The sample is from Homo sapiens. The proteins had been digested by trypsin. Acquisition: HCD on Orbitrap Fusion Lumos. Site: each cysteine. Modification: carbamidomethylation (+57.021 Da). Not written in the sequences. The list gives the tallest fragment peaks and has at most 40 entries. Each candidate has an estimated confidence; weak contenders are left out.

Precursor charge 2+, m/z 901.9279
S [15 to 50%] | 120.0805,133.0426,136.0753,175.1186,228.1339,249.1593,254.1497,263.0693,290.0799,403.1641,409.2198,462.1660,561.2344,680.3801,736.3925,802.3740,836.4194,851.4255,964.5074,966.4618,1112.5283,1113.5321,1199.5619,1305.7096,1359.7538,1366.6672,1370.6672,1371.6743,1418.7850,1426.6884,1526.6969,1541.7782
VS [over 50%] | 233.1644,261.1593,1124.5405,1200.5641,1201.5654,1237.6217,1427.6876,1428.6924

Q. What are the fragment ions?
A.
175.1186: y1
409.2198: y3
736.3925: y6
851.4255: y7
964.5074: y8
1124.5405: y9
1237.6217: y10
1366.6672: y11
1526.6969: y12
249.1593: a2
403.1641: int. LCE
133.0426: C(cam) immonium
136.0753: Y immonium

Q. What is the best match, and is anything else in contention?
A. YLCELCLDDVLYAR (confidence 99%)

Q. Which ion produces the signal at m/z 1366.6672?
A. You are looking at y11 at m/z 1366.6672, which corresponds to the last 11 residues (ELCLDDVLYAR), charge 1+.